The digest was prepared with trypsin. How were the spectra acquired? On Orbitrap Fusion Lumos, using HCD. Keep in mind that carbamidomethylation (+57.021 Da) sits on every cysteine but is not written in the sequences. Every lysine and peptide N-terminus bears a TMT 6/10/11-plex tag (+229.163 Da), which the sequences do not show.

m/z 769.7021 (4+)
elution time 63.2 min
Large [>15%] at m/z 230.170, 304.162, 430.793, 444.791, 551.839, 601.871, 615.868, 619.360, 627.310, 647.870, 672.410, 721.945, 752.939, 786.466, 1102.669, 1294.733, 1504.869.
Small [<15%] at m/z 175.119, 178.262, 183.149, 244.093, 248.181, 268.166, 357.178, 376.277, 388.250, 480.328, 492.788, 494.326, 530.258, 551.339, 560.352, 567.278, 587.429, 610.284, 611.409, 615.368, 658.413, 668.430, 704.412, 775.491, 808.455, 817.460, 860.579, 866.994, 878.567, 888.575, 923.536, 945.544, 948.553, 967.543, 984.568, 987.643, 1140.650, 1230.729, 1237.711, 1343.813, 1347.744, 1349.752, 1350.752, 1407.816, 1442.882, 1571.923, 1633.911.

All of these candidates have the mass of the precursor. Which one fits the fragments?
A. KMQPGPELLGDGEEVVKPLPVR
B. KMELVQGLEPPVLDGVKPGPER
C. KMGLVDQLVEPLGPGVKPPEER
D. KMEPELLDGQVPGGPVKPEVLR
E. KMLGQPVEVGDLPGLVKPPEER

C, which is KMGLVDQLVEPLGPGVKPPEER. Matching b and y ions: 2 for A, 3 for B, 36 for C, 3 for D and 9 for E.

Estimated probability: 0.99
Fragment assignments: 175.119 y1 | 230.170 whole tag | 244.093 int. DQ | 268.166 int. PLG | 304.162 y2 | 357.178 int. DQL | 388.250 b3^2+ | 444.791 b4^2+ | 492.788 y6^2+ | 494.326 b5^2+ | 530.258 y4 | 551.839 b6^2+ | 587.429 b1 | 610.284 y5-NH3 | 611.409 int. PGVK | 615.868 b7^2+ | 619.360 y9^2+ | 627.310 y5 | 647.870 y10^2+ | 672.410 b8^2+ | 704.412 y11^2+ | 721.945 b9^2+ | 752.939 y12^2+ | 775.491 b3 | 786.466 b10^2+ | 808.455 y13-H2O^2+ | 817.460 y13^2+ | 860.579 a4 | 866.994 y14^2+ | 888.575 b4 | 923.536 y15^2+ | 967.543 y6-NH3 | 984.568 y6 | 987.643 b5 | 1102.669 b6 | 1140.650 y8 | 1230.729 b7 | 1237.711 y9 | 1294.733 y10 | 1343.813 b8 | 1407.816 y11 | 1442.882 b9 | 1504.869 y12 | 1571.923 b10 | 1633.911 y13